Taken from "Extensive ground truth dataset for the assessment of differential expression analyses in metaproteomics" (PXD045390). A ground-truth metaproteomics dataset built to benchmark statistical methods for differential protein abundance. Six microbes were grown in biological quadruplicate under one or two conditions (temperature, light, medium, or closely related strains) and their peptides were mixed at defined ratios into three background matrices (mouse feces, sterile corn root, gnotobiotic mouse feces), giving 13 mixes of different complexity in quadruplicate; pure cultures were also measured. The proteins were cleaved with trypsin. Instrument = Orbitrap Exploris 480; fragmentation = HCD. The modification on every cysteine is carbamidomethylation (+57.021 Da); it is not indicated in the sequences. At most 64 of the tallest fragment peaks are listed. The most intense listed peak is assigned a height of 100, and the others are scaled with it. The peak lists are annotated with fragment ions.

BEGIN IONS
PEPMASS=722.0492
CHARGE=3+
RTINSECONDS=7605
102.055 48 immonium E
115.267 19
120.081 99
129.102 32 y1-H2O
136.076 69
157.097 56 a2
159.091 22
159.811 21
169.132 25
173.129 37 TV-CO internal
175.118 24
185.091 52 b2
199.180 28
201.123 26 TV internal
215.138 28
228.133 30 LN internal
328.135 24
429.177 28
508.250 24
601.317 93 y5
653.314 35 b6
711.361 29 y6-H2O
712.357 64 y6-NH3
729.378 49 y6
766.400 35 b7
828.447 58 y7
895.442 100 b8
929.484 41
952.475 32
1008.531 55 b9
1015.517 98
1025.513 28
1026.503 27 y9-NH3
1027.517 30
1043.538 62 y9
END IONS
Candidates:
- SPPEEILEILNTVQPDLEK | 99%
Mass error: -2.5 ppm
Bond coverage: 9 of 18
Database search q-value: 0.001
Measured neutral mass: 2163.126 Da
Residues the ladder does not order: S1-P2, P3-I6, N11-T12, P15-K19